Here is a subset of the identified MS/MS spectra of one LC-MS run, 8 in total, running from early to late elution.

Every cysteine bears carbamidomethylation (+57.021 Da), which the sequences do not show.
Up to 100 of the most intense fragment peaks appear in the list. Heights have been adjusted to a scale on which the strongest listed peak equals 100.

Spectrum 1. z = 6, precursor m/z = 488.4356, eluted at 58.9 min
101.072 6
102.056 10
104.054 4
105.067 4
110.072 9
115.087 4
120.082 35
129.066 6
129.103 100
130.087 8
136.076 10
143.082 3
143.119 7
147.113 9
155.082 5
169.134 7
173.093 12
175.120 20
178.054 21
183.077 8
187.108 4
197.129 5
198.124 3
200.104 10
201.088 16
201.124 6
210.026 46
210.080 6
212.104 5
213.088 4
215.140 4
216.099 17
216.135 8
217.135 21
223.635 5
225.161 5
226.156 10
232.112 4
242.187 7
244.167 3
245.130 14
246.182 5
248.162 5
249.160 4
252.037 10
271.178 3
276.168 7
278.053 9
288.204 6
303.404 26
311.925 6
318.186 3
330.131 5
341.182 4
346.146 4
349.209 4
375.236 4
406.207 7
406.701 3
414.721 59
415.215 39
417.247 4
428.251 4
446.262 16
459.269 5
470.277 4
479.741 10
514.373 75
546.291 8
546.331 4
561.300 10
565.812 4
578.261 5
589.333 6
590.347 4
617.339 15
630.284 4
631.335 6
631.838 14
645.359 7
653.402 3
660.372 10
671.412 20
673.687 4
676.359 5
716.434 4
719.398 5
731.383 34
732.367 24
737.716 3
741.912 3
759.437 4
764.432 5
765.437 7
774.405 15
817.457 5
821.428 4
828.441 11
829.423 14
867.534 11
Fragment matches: 147.113 = y_1 +K, 248.162 = y_2 +T, 349.209 = y_3 +T, 446.262 = y_4 +P, 223.635 = y_4++, 671.412 = y_6 +PK, 867.534 = y_8 +PV, 741.912 = y_14++, 242.187 = b_2 +LK, 129.103 = y_1-H2O, 130.087 = y_1-NH3, 428.251 = y_4-H2O, 653.402 = y_6-H2O, 225.161 = b_2-NH3, 101.072 = immonium Q, 102.056 = immonium E, 110.072 = immonium H
Peptide candidates:
* LKAGISQQAHEHAAAAEESKPVPKPTTK picked at isotope +1: 0.90
Bond coverage: 8 of 27 | From protein: D.melanogaster coding region cloned by GAL4 enhancer trap line (Chchd3, Q24269) | Neutral mass: 2924.570 Da (M+1 peak)

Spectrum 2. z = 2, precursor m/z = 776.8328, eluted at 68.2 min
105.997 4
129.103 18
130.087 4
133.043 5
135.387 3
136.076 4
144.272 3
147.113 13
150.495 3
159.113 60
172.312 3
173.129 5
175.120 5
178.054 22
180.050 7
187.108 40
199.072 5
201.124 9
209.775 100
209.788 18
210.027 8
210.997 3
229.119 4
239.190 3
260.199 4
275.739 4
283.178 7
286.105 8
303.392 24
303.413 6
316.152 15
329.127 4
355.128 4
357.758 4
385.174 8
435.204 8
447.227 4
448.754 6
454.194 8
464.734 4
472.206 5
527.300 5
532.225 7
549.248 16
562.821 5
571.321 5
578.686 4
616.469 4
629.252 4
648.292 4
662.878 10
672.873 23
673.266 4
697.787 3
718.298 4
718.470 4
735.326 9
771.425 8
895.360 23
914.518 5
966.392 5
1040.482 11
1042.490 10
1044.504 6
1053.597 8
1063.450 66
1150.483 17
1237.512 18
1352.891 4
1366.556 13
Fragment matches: 147.113 = y_1 +K, 435.204 = y_3 +CQ, 549.248 = y_4 +N, 735.326 = y_5 +W, 895.360 = y_6 +C, 966.392 = y_7 +A, 1063.450 = y_8 +P, 532.225 = y_8++, 1150.483 = y_9 +S, 1237.512 = y_10 +S, 1366.556 = y_11 +E, 187.108 = b_2 +SV, 316.152 = b_3 +E, 129.103 = y_1-H2O, 130.087 = y_1-NH3, 718.298 = y_5-NH3, 385.174 = b_4-H2O, 472.206 = b_5-H2O, 159.113 = a_2, 201.124 = int VE-CO, 229.119 = int VE, 329.127 = int PAC, 629.252 = int PACWN, 133.043 = immonium C(cam)
Peptide candidates:
* SVESSPACWNCQK: 0.99
Precursor mass error: +4.1 ppm | Bond coverage: 10 of 12 | From protein: Heat shock protein cognate 20 (Hsc20, A8JNT7) | Neutral mass: 1551.651 Da

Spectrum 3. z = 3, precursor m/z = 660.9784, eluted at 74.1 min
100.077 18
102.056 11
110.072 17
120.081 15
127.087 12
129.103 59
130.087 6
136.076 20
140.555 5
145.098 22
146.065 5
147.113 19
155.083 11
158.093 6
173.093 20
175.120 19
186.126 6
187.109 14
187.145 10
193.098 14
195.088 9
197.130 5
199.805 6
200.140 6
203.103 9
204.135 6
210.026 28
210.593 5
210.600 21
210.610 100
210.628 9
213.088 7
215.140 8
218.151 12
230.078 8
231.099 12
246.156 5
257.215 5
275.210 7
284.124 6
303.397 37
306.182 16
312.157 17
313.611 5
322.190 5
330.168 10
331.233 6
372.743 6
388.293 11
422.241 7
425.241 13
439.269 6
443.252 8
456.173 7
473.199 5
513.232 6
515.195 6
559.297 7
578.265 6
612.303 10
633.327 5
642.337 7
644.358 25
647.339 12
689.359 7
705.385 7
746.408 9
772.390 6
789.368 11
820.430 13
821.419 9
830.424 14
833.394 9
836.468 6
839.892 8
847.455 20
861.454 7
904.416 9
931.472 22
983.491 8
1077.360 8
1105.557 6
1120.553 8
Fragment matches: 147.113 = y_1 +K, 275.210 = y_2 +K, 388.293 = y_3 +I, 820.430 = y_7, 983.491 = y_8 +Y, 1120.553 = y_9 +H, 789.368 = y_13++, 839.892 = y_14++ +T, 904.416 = y_15++ +E, 173.093 = b_2 +AT, 129.103 = y_1-H2O, 130.087 = y_1-NH3, 155.083 = b_2-H2O, 284.124 = b_3-H2O, 612.303 = b_6-H2O, 145.098 = a_2, 102.056 = immonium E, 110.072 = immonium H, 136.076 = immonium Y
Peptide candidates:
* ATETLNDDHYGMEDIKK picked at isotope +1: 0.99
Bond coverage: 9 of 16 | From protein: Lon protease homolog, mitochondrial (Lon, Q7KUT2) | Neutral mass: 1979.913 Da (M+1 peak)

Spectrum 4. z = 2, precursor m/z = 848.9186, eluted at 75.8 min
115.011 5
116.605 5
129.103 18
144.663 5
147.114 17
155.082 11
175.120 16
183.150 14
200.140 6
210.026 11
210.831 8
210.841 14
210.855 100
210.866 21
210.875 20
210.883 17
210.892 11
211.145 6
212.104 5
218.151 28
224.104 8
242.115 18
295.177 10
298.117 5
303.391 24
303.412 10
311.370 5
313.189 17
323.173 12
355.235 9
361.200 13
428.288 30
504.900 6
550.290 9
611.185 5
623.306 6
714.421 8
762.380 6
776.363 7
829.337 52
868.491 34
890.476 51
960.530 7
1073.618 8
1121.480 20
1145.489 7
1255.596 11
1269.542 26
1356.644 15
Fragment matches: 147.114 = y_1 +K, 218.151 = y_2 +A, 428.288 = y_4 +PI, 714.421 = y_7 +TGQ, 868.491 = y_9 +PG, 1255.596 = y_12 +SYD(+21.98), 1356.644 = y_13 +T, 155.082 = b_2 +GP, 242.115 = b_3 +S, 829.337 = b_8, 1269.542 = b_13, 129.103 = y_1-H2O, 200.140 = y_2-H2O, 224.104 = b_3-H2O, 323.173 = b_4-H2O
Peptide candidates:
* GPSVTSYDPGTGQPIAK and a sodium ion in place of a proton (+21.982 Da), position not fixed by the fragments: 0.90
From protein: aldehyde dehydrogenase (NAD(+)) (Aldh7A1, Q8SXQ1) | Neutral mass: 1695.823 Da

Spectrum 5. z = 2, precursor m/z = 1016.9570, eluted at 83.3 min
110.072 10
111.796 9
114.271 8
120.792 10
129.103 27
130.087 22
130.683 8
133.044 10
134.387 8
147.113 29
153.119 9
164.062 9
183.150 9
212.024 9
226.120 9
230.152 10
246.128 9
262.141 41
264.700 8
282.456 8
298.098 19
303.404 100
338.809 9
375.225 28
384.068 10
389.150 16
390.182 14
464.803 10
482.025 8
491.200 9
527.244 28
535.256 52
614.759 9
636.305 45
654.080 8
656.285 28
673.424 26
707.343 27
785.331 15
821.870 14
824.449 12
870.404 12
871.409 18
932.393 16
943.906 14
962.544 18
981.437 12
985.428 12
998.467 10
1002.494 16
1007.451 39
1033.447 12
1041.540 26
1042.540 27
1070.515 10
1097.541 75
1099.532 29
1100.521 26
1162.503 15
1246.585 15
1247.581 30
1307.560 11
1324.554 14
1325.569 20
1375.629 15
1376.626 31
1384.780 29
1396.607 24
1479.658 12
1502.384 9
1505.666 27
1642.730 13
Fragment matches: 147.113 = y_1 +K, 262.141 = y_2 +D, 375.225 = y_3 +L, 535.256 = y_4 +C, 636.305 = y_5 +T, 707.343 = y_6 +A, 870.404 = y_7 +Y, 998.467 = y_8 +Q, 1246.585 = y_10 +FT, 1375.629 = y_11 +E, 230.152 = b_2 +KT, 390.182 = b_3 +C, 527.244 = b_4 +H, 656.285 = b_5 +E, 785.331 = b_6 +E, 932.393 = b_7 +F, 1033.447 = b_8 +T, 129.103 = y_1-H2O, 130.087 = y_1-NH3, 981.437 = y_8-NH3, 1007.451 = p-NH3++, 389.150 = int CLD, 110.072 = immonium H, 133.044 = immonium C(cam), 871.409 = y_7 isotope, 1247.581 = y_10 isotope, 1376.626 = y_11 isotope
Peptide candidates:
* KTCHEEFTQYATCLDK picked at isotope +2: 0.98
Bond coverage: 14 of 15 | Neutral mass: 2031.899 Da (M+2 peak)

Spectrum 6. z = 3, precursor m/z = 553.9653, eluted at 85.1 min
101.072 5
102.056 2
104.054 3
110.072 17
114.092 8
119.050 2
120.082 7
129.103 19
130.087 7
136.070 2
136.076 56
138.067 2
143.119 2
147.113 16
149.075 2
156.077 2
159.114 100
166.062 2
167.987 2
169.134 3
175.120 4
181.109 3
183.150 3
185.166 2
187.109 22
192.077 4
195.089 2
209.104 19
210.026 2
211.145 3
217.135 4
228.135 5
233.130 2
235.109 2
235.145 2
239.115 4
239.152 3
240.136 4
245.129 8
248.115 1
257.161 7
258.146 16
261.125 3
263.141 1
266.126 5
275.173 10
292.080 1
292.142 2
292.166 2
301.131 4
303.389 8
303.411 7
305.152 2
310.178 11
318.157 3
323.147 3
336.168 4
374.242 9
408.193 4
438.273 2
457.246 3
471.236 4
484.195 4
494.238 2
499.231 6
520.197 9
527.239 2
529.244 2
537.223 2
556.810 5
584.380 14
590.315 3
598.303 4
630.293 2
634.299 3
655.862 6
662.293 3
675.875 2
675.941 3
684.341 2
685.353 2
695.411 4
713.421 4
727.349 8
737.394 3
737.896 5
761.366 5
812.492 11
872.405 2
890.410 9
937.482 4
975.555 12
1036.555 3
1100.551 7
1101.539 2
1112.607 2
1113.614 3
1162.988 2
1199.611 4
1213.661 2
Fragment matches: 147.113 = y_1 +K, 275.173 = y_2 +Q, 374.242 = y_3 +V, 584.380 = y_5 +PI, 713.421 = y_6 +E, 812.492 = y_7 +V, 975.555 = y_8 +Y, 1112.607 = y_9 +H, 556.810 = y_9++, 1213.661 = y_10 +T, 655.862 = y_11++ +P, 737.394 = y_12++ +Y, 187.109 = b_2 +SV, 129.103 = y_1-H2O, 130.087 = y_1-NH3, 257.161 = y_2-H2O, 258.146 = y_2-NH3, 695.411 = y_6-H2O, 159.114 = a_2, 183.150 = int PI-CO, 211.145 = int PI, 228.135 = int VQ, 233.130 = int YP-CO, 235.145 = int VY-CO, 239.115 = int TH, 261.125 = int YP, 263.141 = int VY, 301.131 = int HY, 318.157 = int PTH-H2O, 336.168 = int PTH, 438.273 = int PIVQ, 499.231 = int YPTH, 529.244 = int HYVE, 598.303 = int PTHYV, 727.349 = int PTHYVE, 101.072 = immonium Q, 102.056 = immonium E, 110.072 = immonium H, 136.076 = immonium Y
Peptide candidates:
* SVYPTHYVEPIVQK: 0.99
Precursor mass error: +4.4 ppm | Bond coverage: 11 of 13 | From protein: Small ribosomal subunit protein uS7m (mRpS7, Q9VKX4) | Neutral mass: 1658.874 Da

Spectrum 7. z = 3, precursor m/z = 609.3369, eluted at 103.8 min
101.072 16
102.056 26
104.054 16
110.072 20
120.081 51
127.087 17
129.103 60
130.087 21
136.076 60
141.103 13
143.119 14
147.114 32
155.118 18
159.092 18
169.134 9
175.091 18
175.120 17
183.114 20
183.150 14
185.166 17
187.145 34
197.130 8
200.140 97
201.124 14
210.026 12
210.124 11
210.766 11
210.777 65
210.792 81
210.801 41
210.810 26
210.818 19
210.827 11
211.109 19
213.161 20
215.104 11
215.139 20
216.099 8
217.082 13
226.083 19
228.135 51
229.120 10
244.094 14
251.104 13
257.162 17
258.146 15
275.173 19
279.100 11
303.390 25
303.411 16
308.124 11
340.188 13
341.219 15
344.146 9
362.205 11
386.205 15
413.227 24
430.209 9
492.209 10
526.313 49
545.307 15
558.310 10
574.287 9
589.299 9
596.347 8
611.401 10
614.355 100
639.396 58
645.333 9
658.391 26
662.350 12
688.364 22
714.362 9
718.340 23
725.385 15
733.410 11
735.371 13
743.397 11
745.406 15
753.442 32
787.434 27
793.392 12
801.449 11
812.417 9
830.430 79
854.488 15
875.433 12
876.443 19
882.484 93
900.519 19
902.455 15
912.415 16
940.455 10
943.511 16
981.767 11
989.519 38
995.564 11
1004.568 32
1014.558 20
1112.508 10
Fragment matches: 147.114 = y_1 +K, 275.173 = y_2 +Q, 614.355 = y_5 +PLE, 743.397 = y_6 +E, 830.430 = y_7 +S, 943.511 = y_8 +L, 413.227 = b_3 +RQQ, 526.313 = b_4 +L, 639.396 = b_5 +L, 753.442 = b_6 +N, 882.484 = b_7 +E, 995.564 = b_8 +L, 129.103 = y_1-H2O, 130.087 = y_1-NH3, 257.162 = y_2-H2O, 258.146 = y_2-NH3, 386.205 = y_3-H2O, 596.347 = y_5-H2O, 725.385 = y_6-H2O, 812.417 = y_7-H2O, 611.401 = a_5, 854.488 = a_7, 340.188 = int EPL, 341.219 = int LLN, 101.072 = immonium Q, 102.056 = immonium E
Peptide candidates:
* RQQLLNELSEPLEQK picked at isotope +1: 0.99
Bond coverage: 10 of 14 | From protein: Probable malonyl-CoA-acyl carrier protein transacylase, mitochondrial (beg, Q8T3L6) | Neutral mass: 1824.989 Da (M+1 peak)

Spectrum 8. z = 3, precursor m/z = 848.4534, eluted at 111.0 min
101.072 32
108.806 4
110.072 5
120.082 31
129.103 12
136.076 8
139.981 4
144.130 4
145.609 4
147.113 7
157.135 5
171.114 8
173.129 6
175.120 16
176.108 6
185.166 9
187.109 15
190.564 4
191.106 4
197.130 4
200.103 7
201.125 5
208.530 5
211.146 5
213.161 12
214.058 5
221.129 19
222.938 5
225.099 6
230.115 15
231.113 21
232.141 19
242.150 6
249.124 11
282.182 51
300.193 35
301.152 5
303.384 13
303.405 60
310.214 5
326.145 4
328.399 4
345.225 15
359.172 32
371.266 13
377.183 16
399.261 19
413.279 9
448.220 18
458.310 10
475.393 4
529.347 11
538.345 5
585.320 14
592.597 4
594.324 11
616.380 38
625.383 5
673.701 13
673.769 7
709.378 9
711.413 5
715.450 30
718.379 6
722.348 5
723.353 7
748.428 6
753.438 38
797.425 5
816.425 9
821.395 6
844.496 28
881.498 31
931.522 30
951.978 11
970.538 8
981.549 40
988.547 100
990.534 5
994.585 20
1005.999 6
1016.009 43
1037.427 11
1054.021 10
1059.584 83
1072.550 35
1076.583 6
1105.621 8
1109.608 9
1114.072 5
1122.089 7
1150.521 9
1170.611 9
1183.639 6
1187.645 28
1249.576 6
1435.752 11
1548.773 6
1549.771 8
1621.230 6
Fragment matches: 175.120 = y_1 +R, 538.345 = y_4 +HLL, 625.383 = y_5 +S, 753.438 = y_7 +GA, 881.498 = y_8 +Q, 994.585 = y_9 +I, 1109.608 = y_10 +D, 951.978 = y_17++, 1016.009 = y_19++ +GA, 1072.550 = y_20++ +L, 1122.089 = y_21++ +V, 187.109 = b_2 +VS, 300.193 = b_3 +L, 399.261 = b_4 +V, 1183.639 = b_12, 1548.773 = b_15 +SYD, 282.182 = b_3-H2O, 371.266 = a_4, 242.150 = int LGA, 413.279 = int SLVL, 101.072 = immonium Q, 110.072 = immonium H, 136.076 = immonium Y, 1549.771 = b_15 isotope
Peptide candidates:
* VSLVLGAGSRNESYDIQGASHLLR picked at isotope +1: 0.99
Bond coverage: 13 of 23 | From protein: AT02348p (UQCR-C2, Q9VV75) | Neutral mass: 2542.338 Da (M+1 peak)

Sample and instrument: Taxon: Drosophila melanogaster. The digesting enzyme was trypsin. Spectra were acquired by HCD fragmentation.